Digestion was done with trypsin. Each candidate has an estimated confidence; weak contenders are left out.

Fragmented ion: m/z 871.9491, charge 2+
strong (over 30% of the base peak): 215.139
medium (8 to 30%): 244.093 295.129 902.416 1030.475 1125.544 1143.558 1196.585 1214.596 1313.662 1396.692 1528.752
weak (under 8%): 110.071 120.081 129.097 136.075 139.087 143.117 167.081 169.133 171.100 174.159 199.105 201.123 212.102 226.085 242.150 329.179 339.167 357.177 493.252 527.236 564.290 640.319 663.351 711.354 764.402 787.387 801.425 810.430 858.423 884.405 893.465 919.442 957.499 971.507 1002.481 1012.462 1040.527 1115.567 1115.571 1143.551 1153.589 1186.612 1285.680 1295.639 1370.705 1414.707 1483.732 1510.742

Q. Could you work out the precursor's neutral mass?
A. Evaluating 2 × (m/z − 1.00728) gives 1741.884 Da.

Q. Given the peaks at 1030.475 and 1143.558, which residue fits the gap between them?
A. They sit 113.083 apart, and that matches leucine or isoleucine (L/I) (residue mass 113.084).

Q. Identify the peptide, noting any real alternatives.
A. ENLFFNHQLAVTNPV (confidence 99%)

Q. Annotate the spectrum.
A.
- H immonium, 110.071
- F immonium, 120.081
- internal-VT, 201.123
- internal-NP, 212.102
- y2, 215.139
- b2-H2O, 226.085
- internal-QL, 242.150
- b2, 244.093
- y3, 329.179
- b3-H2O, 339.167
- b3, 357.177
- internal-NHQL, 493.252
- internal-FNHQ, 527.236
- b7-H2O, 884.405
- b7, 902.416
- a8, 1002.481
- b8-H2O, 1012.462
- b8, 1030.475
- a9, 1115.567
- b9-H2O, 1125.544
- b9, 1143.558
- b10-H2O, 1196.585
- b10, 1214.596
- b11, 1313.662
- b12-H2O, 1396.692
- b12, 1414.707
- b13-H2O, 1510.742
- b13, 1528.752

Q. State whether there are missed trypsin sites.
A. Zero.

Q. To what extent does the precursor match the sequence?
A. The expected m/z is 871.9467, making the error +2.8 ppm.

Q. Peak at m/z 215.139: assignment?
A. Assignment for m/z 215.139: y2, i.e. the last 2 residues (PV), charge 1+.